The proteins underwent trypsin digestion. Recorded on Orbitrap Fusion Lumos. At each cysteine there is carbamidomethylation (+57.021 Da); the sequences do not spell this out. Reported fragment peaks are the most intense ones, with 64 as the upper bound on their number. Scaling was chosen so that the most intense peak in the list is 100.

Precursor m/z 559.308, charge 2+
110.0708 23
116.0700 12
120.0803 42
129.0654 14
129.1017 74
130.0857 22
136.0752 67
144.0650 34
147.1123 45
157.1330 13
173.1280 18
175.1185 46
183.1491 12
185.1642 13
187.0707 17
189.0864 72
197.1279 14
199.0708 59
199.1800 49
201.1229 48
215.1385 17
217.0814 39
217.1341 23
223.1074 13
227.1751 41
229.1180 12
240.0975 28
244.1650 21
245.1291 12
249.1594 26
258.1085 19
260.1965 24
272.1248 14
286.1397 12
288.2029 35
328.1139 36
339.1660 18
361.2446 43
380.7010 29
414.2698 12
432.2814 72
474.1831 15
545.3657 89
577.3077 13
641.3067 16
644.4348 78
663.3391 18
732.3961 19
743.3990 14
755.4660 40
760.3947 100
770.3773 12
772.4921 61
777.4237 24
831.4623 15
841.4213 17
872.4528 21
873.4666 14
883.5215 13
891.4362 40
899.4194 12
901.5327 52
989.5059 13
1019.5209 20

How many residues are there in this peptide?
10 amino acid residues.

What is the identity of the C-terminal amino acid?
Lysine, K.

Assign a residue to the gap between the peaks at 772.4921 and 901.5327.
With a residue mass of 129.0426, glutamate (E) matches the gap of 129.0406.

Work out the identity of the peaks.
{"147.1123": "y1", "260.1965": "y2", "361.2446": "y3", "432.2814": "y4", "545.3657": "y5", "644.4348": "y6", "772.4921": "y7", "901.5327": "y8", "217.0814": "b2", "474.1831": "b4", "129.1017": "y1-H2O", "130.0857": "y1-NH3", "414.2698": "y4-H2O", "755.4660": "y7-NH3", "883.5215": "y8-H2O", "199.0708": "b2-H2O", "328.1139": "b3-H2O", "189.0864": "a2"}

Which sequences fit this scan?
DTEQVIATLK
How sure: 99%
Other possibilities: none

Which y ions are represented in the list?
y1, y2, y3, y4, y5, y6, y7 and y8.